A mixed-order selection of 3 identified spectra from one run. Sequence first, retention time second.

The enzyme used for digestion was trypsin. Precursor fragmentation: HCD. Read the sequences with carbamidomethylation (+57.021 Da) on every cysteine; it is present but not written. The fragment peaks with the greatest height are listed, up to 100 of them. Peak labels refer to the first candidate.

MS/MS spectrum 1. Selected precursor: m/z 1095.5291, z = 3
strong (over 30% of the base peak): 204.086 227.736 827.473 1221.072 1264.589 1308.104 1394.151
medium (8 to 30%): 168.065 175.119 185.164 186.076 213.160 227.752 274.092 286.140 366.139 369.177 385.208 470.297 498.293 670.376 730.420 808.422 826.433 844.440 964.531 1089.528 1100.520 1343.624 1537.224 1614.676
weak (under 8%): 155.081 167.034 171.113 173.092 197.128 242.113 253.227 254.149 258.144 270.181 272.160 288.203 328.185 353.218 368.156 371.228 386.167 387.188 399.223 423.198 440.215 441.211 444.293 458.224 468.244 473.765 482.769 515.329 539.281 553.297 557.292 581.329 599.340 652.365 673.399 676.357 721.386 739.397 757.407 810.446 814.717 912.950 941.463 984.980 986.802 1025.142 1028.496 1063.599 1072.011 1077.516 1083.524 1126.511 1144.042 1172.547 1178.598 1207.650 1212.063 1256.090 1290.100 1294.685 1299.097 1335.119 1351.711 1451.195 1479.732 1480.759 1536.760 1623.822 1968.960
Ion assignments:
- PG internal, 155.081
- GL internal, 171.113
- TA internal, 173.092
- y1, 175.119
- a2, 185.164
- b2, 213.160
- SPG internal, 242.113
- GLT-H2O internal, 254.149
- GVL internal, 270.181
- GLT internal, 272.160
- LDG internal, 286.140
- y2, 288.203
- b3, 328.185
- b4, 385.208
- PGSGS internal, 386.167
- DGLT internal, 387.188
- LDGL internal, 399.223
- PGGTAG internal, 441.211
- y4, 444.293
- a5, 470.297
- y10-H2O(2+), 473.765
- y10(2+), 482.769
- b5, 498.293
- y5, 515.329
- b6-H2O, 581.329
- b6, 599.340
- b7-H2O, 652.365
- b7, 670.376
- y7, 673.399
- y15(2+), 676.357
- y8, 730.420
- b8-H2O, 739.397
- b8, 757.407
- y9-NH3, 810.446
- b9-H2O, 826.433
- y9, 827.473
- b9, 844.440
- y21(2+), 912.950
- y22(2+), 941.463
- y10, 964.531
- y23(2+), 984.980
- y24(2+), 1028.496
- y11, 1063.599
- y25(2+), 1072.011
- precursor-H2O(3+), 1089.528
- y26(2+), 1100.520
- y27(2+), 1144.042
- y28(2+), 1172.547
- y13, 1207.650
- y29-H2O(2+), 1212.063
- y29(2+), 1221.072
- y30(2+), 1264.589
- y14, 1294.685
- y31-H2O(2+), 1299.097
- y31(2+), 1308.104
- y32(2+), 1343.624
- y15, 1351.711
- y33(2+), 1394.151
- y19, 1623.822
- y23, 1968.960
Candidate peptides:
- VLDGLTASSPGSGSSSGSNSGGAGSGSVHPGGTAGVLR: 0.99
Retention time: 30.0 min

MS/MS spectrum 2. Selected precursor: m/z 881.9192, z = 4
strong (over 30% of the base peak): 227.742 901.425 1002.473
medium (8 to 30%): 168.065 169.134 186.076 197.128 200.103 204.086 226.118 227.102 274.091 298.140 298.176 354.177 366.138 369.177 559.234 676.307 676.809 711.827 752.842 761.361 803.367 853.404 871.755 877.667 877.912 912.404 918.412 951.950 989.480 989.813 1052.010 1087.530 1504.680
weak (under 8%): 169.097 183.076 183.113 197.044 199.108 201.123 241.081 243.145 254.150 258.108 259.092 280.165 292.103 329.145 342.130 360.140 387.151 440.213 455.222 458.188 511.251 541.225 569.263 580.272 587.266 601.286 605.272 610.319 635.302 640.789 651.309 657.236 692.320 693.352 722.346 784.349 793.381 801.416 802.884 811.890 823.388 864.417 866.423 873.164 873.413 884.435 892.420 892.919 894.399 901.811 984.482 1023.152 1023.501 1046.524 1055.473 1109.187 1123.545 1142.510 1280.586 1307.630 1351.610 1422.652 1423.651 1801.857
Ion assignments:
- PA internal, 169.097
- PV-CO internal, 169.134
- b2-NH3, 183.076
- VT-H2O internal, 183.113
- PV internal, 197.128
- TP internal, 199.108
- b2, 200.103
- VT internal, 201.123
- PQ internal, 226.118
- PE internal, 227.102
- EE-H2O internal, 241.081
- QE internal, 258.108
- EE internal, 259.092
- TPV-H2O internal, 280.165
- PEA internal, 298.140
- TPV internal, 298.176
- b3, 329.145
- EET-H2O internal, 342.130
- PQQ internal, 354.177
- EET internal, 360.140
- PEAA internal, 369.177
- QEE internal, 387.151
- PEAAA internal, 440.213
- TPQQ internal, 455.222
- b4, 458.188
- PEAAAA internal, 511.251
- b5-H2O, 541.225
- b5, 559.234
- PQQPE internal, 580.272
- PAGHSH internal, 587.266
- y17(3+), 601.286
- PQQPEA internal, 651.309
- y6, 692.320
- y14(2+), 752.842
- b7, 784.349
- y15(2+), 803.367
- y26(3+), 871.755
- precursor-NH3(4+), 877.667
- precursor-NH3(4+) iso1, 877.912
- y17-H2O(2+), 892.420
- y17-NH3(2+), 892.919
- b8-H2O, 894.399
- y17(2+), 901.425
- b8, 912.404
- y8, 918.412
- y18(2+), 951.950
- y29(3+), 989.480
- y29(3+) iso1, 989.813
- y19(2+), 1002.473
- y30(3+), 1023.152
- y20(2+), 1052.010
- y9, 1055.473
- y21(2+), 1087.530
- y32(3+), 1109.187
- y10, 1142.510
- b12, 1280.586
- b13, 1351.610
- b14, 1422.652
- b14 iso1, 1423.651
- y14, 1504.680
- y17, 1801.857
Candidate peptides:
- AQEETPQQPEAAAAVTTPVTPAGHSHPETNSNEK: 0.99
Retention time: 25.4 min

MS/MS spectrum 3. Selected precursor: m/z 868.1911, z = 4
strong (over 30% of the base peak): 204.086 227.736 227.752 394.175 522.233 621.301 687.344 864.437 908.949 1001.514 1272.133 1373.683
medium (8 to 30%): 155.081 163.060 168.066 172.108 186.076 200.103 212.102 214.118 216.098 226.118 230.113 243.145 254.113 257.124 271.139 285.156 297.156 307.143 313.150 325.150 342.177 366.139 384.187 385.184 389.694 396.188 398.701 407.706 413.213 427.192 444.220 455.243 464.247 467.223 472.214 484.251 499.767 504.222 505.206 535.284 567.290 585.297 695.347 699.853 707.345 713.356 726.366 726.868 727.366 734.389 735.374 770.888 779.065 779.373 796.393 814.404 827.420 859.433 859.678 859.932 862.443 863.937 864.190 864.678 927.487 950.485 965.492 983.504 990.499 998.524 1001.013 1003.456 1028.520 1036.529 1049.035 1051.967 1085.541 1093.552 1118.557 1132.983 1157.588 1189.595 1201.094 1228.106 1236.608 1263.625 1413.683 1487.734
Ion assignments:
- a2, 172.108
- b2, 200.103
- NP internal, 212.102
- AAA internal, 214.118
- SQ internal, 216.098
- TQ internal, 230.113
- a3, 243.145
- b3-NH3, 254.113
- QQ internal, 257.124
- b3, 271.139
- AAAA internal, 285.156
- y2, 307.143
- b4-NH3, 325.150
- b4, 342.177
- PSAQ internal, 384.187
- QQQ internal, 385.184
- y3, 394.175
- b5-NH3, 396.188
- b5, 413.213
- SNKN internal, 444.220
- b6-NH3, 467.223
- b6, 484.251
- y4-H2O, 504.222
- y4-NH3, 505.206
- y4, 522.233
- b7-H2O, 567.290
- b7, 585.297
- y5, 621.301
- y12(2+), 687.344
- b8-H2O, 695.347
- b8, 713.356
- y6, 734.389
- b9-H2O, 796.393
- b9, 814.404
- y7, 862.443
- precursor-NH3(4+), 863.937
- precursor-NH3(4+) iso1, 864.190
- precursor-NH3(4+) iso2, 864.437
- y16(2+), 908.949
- b10, 927.487
- y17(2+), 965.492
- b21-NH3(2+), 983.504
- y8, 990.499
- b11, 998.524
- y18(2+), 1001.013
- y18(2+) iso1, 1001.514
- y19(2+), 1036.529
- b22(2+), 1049.035
- y20(2+), 1093.552
- y9, 1118.557
- y21(2+), 1157.588
- y10, 1189.595
- y22(2+), 1201.094
- y23-NH3(2+), 1228.106
- y23(2+), 1236.608
- y24-NH3(2+), 1263.625
- y24(2+), 1272.133
- y12, 1373.683
- y13, 1487.734
Candidate peptides:
- QAAAAATQTIAASQNAAISNKNPSAQQQLVQSCK: 0.99
Retention time: 28.9 min